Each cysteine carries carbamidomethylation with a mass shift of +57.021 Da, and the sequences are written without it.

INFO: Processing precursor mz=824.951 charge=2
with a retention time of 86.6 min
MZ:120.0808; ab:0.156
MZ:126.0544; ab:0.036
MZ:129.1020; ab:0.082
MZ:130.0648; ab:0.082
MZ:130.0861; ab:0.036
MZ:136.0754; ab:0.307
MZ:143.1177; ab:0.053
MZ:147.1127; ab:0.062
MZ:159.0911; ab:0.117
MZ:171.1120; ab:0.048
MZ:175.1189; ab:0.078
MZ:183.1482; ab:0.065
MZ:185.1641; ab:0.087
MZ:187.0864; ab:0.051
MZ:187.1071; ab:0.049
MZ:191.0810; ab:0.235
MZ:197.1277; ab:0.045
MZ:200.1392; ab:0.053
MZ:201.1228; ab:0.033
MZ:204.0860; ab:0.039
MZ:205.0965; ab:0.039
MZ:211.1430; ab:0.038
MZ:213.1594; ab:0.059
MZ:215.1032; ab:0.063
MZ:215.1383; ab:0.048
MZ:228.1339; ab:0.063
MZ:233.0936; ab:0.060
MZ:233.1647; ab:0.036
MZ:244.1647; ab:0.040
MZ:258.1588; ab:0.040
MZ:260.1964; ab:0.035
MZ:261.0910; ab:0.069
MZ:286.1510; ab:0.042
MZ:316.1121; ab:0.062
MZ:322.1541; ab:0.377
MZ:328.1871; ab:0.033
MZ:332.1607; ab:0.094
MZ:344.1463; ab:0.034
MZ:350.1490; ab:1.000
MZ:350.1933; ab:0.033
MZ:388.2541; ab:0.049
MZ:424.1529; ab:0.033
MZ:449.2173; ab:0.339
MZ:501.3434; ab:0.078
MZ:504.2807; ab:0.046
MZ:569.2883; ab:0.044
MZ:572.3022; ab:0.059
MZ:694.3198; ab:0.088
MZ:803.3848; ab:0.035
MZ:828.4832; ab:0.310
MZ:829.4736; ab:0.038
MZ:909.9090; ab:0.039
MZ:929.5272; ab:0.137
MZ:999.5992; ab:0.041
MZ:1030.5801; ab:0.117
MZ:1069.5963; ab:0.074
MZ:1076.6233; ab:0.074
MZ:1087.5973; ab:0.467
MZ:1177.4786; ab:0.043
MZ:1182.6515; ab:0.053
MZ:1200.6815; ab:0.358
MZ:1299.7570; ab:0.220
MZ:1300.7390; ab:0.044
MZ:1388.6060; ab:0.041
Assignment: YWVLGTTPTELQIK
Assignment confidence: 99%
Modified residues: none
Molecular formula: C78H121N17O22
Monoisotopic mass: 1647.8872 Da
Bonds covered: 10 of 13
Protein match: Phytochrome (AXG93_4343s1370, A0A176VU89)
Location: 452-465
Residues the ladder does not order: Y1-W2, P8-E10
Fragment assignments:
147.1127: y1
260.1964: y2
388.2541: y3
501.3434: y4
828.4832: y7
929.5272: y8
1030.5801: y9
1087.5973: y10
1200.6815: y11
1299.7570: y12
350.1490: b2
449.2173: b3
129.1020: y1-H2O
130.0861: y1-NH3
1069.5963: y10-H2O
322.1541: a2
143.1177: internal-LG-CO
171.1120: internal-LG
185.1641: internal-VL-CO
213.1594: internal-VL
569.2883: internal-PTELQ
136.0754: imm. Y
159.0911: imm. W

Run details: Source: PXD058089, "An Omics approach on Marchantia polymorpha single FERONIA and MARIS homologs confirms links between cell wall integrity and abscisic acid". Taxonomy: Marchantia polymorpha. Sample details: run type: fraction series; material: thallus with rhizoids; pooled conditions: Tak-1, Tak-2, Mpfer-1, Mpmri-1; extract: strong cation exchange fractionation; fraction: SCX fraction 7. Peptides were generated by digestion with trypsin. Spectra were recorded on Q Exactive Plus using HCD fragmentation.